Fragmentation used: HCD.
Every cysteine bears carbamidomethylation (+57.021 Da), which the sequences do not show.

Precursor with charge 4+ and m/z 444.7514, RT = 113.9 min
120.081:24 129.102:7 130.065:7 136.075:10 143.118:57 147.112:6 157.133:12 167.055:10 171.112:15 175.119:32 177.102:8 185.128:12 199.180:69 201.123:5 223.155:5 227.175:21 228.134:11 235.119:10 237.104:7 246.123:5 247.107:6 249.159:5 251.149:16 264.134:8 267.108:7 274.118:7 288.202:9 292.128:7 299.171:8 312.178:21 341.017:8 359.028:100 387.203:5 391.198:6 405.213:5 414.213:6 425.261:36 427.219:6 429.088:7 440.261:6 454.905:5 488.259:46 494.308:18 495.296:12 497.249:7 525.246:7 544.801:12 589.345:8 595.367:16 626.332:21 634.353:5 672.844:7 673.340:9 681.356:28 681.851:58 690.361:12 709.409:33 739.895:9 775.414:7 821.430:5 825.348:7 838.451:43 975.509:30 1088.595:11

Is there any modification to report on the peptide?
No, none to report.

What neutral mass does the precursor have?
1774.976 Da, where the mass equals 4 times (m/z − 1.00728).

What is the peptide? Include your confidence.
LLAVQYLHENGIIHR (99%)

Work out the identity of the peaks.
y(1)+ 175.119
y(2)+ 312.178
y(3)+ 425.261
y(5)+ 595.367
y(6)+ 709.409
y(7)+ 838.451
y(8)+ 975.509
y(8)++ 488.259
y(9)+ 1088.595
y(9)++ 544.801
y(10)++ 626.332
y(11)++ 690.361
y(12)++ 739.895
y(13)++ 775.414
b(2)+ 227.175
y(7)-NH3+ 821.430
y(11)-H2O++ 681.356
y(11)-NH3++ 681.851
a(2)+ 199.180
internal AV-CO 143.118
internal LA-CO 157.133
internal AV 171.112
internal LA 185.128
internal LH-CO 223.155
internal VQ 228.134
internal LH 251.149
internal QY-CO 264.134
internal HE 267.108
internal QY 292.128
internal AVQ 299.171
internal VQY 391.198
internal QYL 405.213
internal YLH 414.213
imm Y 136.075

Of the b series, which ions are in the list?
b2.

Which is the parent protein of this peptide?
Serine/threonine-protein kinase Chk2 (CHEK2, O96017), residues 332 to 346.